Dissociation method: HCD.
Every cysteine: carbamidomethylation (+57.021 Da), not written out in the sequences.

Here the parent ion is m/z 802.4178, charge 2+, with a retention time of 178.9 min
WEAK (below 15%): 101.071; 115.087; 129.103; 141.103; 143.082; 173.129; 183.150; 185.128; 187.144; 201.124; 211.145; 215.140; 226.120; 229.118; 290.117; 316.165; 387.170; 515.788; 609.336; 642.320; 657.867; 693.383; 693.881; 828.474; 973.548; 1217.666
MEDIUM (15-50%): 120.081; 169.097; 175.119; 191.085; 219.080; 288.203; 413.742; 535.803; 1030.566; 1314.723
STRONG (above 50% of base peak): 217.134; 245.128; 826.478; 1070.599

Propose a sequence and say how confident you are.
SMAPFPFPQLAELR - 0.99

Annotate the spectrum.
{"175.12": "y1", "288.20": "y2", "826.48": "y7", "413.74": "y7^2+", "973.55": "y8", "1070.60": "y9", "535.80": "y9^2+", "1217.67": "y10", "609.34": "y10^2+", "1314.72": "y11", "657.87": "y11^2+", "693.38": "y12^2+", "219.08": "b2", "290.12": "b3", "387.17": "b4", "191.09": "a2", "141.10": "internal AP-CO", "169.10": "internal AP", "185.13": "internal LA", "217.13": "internal PF-CO", "226.12": "internal PQ", "245.13": "internal PF", "316.17": "internal APF", "101.07": "Imm-Q", "120.08": "Imm-F", "693.88": "y12^2+ isotope"}

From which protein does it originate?
TBC1 domain family member 30 (TBC1D30, Q9Y2I9), residues 513 to 526.

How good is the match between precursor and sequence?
-1.1 ppm, based on a calculated m/z of 802.4187.

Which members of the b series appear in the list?
b2, b3 and b4.

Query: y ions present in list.
y1, y2, y7, y8, y9, y10, y11 and y12.